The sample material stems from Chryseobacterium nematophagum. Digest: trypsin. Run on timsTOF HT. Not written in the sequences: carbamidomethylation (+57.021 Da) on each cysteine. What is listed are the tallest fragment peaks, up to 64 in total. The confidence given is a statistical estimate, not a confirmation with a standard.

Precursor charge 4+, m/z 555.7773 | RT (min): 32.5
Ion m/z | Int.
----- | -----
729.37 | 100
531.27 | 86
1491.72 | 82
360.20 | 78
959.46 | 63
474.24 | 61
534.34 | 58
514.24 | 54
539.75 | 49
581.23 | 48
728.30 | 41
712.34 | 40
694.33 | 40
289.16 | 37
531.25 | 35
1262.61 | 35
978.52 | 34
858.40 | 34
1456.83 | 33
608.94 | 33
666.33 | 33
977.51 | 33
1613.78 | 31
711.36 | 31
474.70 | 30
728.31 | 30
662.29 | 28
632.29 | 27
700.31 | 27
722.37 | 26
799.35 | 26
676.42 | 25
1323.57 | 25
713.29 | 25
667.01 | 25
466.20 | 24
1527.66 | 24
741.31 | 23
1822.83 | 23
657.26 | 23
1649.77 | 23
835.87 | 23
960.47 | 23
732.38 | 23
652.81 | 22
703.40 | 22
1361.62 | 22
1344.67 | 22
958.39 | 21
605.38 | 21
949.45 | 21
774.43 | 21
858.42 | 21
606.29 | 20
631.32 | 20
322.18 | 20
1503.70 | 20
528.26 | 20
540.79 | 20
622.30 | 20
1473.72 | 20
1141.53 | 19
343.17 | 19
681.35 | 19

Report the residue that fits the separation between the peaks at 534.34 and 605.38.
Peak-to-peak difference 71.04; matches alanine (A), residue mass 71.04.

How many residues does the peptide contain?
Number of residues: 22.

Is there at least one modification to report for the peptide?
Yes, record deamidation on Q14.

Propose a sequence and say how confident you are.
1) GLIIHAAADDFHTQ(+0.98)PTGNAGGR (0.98)

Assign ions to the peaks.
729.37 (y8), 531.27 (y6), 1491.72 (b14), 360.20 (y4), 959.46 (y10), 474.24 (y5), 534.34 (b5), 514.24 (y6-NH3), 539.75 (y11-H2O 2+), 712.34 (y8-NH3), 289.16 (y3), 978.52 (b10 13C), 858.40 (y9), 977.51 (b10), 711.36 (y8-H2O), 728.31 (y14-H2O 2+), 799.35 (y16-H2O 2+), 676.42 (b7), 1527.66 (y15-NH3), 1344.67 (b13-H2O), 605.38 (b6), 631.32 (b12 2+), 622.30 (y12 2+), 1473.72 (b14-H2O), 343.17 (y4-NH3)

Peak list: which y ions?
y3, y4, y5, y6, y8, y9, y10 and y12.